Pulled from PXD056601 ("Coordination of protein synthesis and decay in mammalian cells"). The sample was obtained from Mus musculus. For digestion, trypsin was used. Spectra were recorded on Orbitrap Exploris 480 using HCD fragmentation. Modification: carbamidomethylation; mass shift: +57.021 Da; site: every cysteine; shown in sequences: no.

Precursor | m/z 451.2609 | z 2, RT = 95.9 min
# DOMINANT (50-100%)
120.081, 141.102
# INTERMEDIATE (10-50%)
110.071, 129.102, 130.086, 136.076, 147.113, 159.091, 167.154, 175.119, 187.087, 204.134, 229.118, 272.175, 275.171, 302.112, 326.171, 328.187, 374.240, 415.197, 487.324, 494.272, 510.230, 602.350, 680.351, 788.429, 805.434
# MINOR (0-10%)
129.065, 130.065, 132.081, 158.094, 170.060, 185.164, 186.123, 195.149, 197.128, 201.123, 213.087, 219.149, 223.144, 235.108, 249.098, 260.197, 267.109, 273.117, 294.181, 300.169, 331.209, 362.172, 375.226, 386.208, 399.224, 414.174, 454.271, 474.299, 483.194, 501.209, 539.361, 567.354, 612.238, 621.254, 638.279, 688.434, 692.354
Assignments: y1 +K = 147.113, y2 +G = 204.134, y3 +A = 275.171, y4 +V = 374.240, y5 +L = 487.324, y6 +D = 602.350, y7 +W = 788.429, b2 +LW = 300.169, b3 +D = 415.197, y1-H2O = 129.102, y1-NH3 = 130.086, y2-H2O = 186.123, y7-NH3 2+ = 386.208, a2 = 272.175, internal-DLV = 328.187, internal-DLVA = 399.224, immonium W = 159.091
Leading candidate: LWDLVAGK
Estimated confidence: 99%
Mass error: +0.4 ppm
Share of listed intensity explained: 34%
Taxon: Mus musculus
Measured neutral mass: 900.507 Da